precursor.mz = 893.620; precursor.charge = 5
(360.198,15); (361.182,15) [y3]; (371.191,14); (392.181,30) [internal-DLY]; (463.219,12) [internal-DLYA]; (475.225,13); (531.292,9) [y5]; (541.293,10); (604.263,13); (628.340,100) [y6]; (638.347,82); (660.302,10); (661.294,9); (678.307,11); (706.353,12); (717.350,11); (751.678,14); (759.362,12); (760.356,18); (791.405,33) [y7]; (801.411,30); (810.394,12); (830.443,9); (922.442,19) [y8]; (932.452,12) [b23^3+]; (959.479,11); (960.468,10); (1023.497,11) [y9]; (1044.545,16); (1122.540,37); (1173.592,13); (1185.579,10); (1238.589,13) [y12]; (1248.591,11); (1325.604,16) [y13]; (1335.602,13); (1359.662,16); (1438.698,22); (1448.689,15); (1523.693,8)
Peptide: IHETTYNSIMKC[Carbamidomethyl]DIDIRKDLYANNVMSGGTTMYPGIADR
Est. probability: 0.60
Alternative assignments: another sequence or form 0.40
Precursor neutral mass: 4463.064 Da

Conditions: Organism(s): Homo sapiens. Sample conditions: material: eutopic endometrial stromal cells; method: SILAC spike-in standard, Q Exactive LC-MS/MS. Precursors were fragmented using HCD.